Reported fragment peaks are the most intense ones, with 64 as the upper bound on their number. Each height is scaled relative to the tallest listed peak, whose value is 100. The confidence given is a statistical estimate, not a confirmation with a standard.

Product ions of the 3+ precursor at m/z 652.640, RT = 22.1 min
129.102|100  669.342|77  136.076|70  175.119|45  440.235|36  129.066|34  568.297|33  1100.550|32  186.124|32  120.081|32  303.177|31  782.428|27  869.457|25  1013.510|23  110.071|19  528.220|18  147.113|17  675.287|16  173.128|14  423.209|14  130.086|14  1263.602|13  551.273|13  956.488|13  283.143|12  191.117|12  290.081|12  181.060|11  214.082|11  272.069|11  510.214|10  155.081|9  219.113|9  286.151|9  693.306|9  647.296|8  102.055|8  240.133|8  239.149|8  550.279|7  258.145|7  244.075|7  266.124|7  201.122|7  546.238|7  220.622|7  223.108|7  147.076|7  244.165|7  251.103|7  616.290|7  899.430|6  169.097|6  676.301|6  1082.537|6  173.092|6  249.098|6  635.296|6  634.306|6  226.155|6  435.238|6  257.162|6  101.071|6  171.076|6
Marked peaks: y1 +R = 175.119, y2 +Q = 303.177, y3 +H = 440.235, y3++ = 220.622, y4 +Q = 568.297, y5 +T = 669.342, y6 +L = 782.428, y7 +S = 869.457, y7++ = 435.238, y8 +S = 956.488, y9 +G = 1013.510, y10 +S = 1100.550, y11 +Y = 1263.602, b2 +EC(cam) = 290.081, b5 +GKA = 546.238, b6 +F = 693.306, y2-NH3 = 286.151, y3-NH3 = 423.209, y4-NH3 = 551.273, y10-H2O = 1082.537, b2-H2O = 272.069, b5-H2O = 528.220, b6-H2O = 675.287, a1 = 102.055, SL-CO internal = 173.128, GK internal = 186.124, AF-CO internal = 191.117, SL internal = 201.122, AF internal = 219.113, YS-CO internal = 223.108, YS internal = 251.103, GKA internal = 257.162, QH internal = 266.124, imm(Q) = 101.071, imm(H) = 110.071, imm(F) = 120.081, imm(Y) = 136.076
Peptide call: EC(cam)GKAFYSGSSLTQHQR (prob. 99%)
Calculated monoisotopic mass: 1954.8956 Da; Cleavages seen: 13 of 16; Residues the ladder does not order: E1-C2, G3-A5

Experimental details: Sample details: run type: standard. Fragmented by HCD. Sample: chemically synthesised peptides.